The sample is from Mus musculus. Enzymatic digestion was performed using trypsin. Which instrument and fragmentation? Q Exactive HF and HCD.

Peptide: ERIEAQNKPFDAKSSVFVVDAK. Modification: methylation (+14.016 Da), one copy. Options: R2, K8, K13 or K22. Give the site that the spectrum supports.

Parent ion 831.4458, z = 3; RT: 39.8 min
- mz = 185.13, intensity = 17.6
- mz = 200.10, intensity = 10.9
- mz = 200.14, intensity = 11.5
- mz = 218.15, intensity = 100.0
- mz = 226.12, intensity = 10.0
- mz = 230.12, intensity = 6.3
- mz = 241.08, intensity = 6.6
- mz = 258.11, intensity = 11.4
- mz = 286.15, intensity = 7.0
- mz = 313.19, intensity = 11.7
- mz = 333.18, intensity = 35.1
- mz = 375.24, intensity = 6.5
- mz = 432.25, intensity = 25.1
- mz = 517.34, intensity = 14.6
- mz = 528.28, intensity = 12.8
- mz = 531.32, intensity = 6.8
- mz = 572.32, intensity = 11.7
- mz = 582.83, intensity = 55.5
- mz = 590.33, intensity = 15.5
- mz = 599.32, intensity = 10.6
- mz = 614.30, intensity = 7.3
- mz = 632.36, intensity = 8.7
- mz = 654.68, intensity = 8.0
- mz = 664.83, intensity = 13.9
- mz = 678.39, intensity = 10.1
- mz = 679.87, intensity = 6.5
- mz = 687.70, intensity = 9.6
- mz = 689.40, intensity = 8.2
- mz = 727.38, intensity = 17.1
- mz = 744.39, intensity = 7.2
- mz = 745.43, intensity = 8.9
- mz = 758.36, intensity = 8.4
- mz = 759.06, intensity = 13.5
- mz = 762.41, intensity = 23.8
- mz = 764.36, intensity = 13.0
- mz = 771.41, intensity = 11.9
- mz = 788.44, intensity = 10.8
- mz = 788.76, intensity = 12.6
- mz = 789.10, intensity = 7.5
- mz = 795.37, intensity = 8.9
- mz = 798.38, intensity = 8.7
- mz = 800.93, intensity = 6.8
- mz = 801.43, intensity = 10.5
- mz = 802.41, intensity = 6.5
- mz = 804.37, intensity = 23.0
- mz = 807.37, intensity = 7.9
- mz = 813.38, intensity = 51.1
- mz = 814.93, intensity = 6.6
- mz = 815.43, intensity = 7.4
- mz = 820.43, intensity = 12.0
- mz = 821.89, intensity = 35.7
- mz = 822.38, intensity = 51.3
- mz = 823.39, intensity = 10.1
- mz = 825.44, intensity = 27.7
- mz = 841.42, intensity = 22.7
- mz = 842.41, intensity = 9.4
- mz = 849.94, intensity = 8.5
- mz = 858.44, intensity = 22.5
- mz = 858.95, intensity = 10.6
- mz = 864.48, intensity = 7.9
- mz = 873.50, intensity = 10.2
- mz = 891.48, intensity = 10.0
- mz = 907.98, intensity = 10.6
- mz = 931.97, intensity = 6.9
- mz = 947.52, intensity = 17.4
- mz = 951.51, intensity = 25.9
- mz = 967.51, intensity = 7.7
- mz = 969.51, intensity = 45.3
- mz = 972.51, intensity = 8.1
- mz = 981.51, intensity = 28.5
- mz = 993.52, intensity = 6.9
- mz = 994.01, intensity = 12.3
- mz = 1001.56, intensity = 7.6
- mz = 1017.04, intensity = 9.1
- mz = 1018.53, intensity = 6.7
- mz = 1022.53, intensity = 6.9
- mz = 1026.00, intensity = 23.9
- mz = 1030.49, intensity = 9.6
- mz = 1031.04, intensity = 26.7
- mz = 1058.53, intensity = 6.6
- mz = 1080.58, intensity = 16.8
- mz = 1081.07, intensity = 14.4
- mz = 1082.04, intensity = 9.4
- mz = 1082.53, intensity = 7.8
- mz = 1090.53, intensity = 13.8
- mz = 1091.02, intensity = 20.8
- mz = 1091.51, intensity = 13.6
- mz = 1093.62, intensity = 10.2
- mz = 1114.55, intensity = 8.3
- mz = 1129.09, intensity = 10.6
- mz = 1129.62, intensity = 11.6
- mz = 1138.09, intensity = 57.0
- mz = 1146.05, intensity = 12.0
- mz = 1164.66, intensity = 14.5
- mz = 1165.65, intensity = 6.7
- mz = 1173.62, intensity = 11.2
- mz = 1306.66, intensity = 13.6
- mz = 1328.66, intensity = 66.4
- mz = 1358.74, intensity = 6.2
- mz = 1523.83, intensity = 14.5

What is seen for y11++ at 582.83, b8 at 969.51 and b11 at 1328.66 fits K13 and does not fit K8. The assignment to K13 agrees with y2 at 218.15, y3 at 333.18 and b20++ at 1138.09, while the assignment to K22 does not. The signal assigned to y11++ at 582.83, b8 at 969.51 and b11 at 1328.66 is compatible with K13 and not with R2. K13 is the site: ERIEAQNKPFDAK(me)SSVFVVDAK.

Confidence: 85%
Explained peaks: 218.15: y2, 1328.66: b11, 1138.09: b20++, 582.83: y11++, 969.51: b8, 333.18: y3, 981.51: b17++, 825.44: p-H2O+++, 1031.04: b18++, 951.51: y9, 432.25: y4, 762.41: y14++, 841.42: b7, 858.44: b15++, 947.52: y17++, 727.38: b6, 1080.58: b19++, 1164.66: y11, 1523.83: y14, 664.83: b11++, 528.28: b4, 771.41: b13++, 200.14: y2-H2O, 1173.62: b21++, 200.10: int AQ, 907.98: b16++, 599.32: b5, 1129.09: b20-H2O++, 1093.62: y10, 678.39: y6, 849.94: b15-NH3++, 972.51: b17-H2O++, 864.48: y8, 815.43: b14++ iso1, 286.15: b2, 1022.53: b18-NH3++, 531.32: y5, 814.93: b14++